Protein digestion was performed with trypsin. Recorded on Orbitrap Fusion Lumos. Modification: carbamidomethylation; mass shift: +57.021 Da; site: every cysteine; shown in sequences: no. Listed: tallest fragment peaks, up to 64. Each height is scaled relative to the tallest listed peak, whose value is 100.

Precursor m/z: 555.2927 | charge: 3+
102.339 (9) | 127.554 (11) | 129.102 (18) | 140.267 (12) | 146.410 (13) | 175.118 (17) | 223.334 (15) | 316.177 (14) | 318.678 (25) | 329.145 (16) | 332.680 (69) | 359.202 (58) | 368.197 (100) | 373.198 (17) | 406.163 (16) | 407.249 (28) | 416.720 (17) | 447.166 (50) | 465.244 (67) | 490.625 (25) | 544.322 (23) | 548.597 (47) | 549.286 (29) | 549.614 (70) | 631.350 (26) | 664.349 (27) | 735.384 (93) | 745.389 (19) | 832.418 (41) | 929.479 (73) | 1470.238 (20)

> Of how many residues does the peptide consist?
Its length is 15 residues.

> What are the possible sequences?
1) RLHQEAPSNSGKPSR [99%]

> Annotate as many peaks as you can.
175.12	y(1)
316.18	y(6)²⁺
329.15	int. QEA
332.68	b(5)²⁺
359.20	y(3)
368.20	b(6)²⁺
373.20	y(7)²⁺
407.25	b(3)
416.72	b(7)²⁺
465.24	y(9)²⁺
544.32	y(5)
549.29	precursor-H2O³⁺
549.61	precursor-NH3³⁺
631.35	y(6)
664.35	b(5)
735.38	b(6)
745.39	y(7)
832.42	y(8)
929.48	y(9)

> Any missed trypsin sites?
1, located after R1.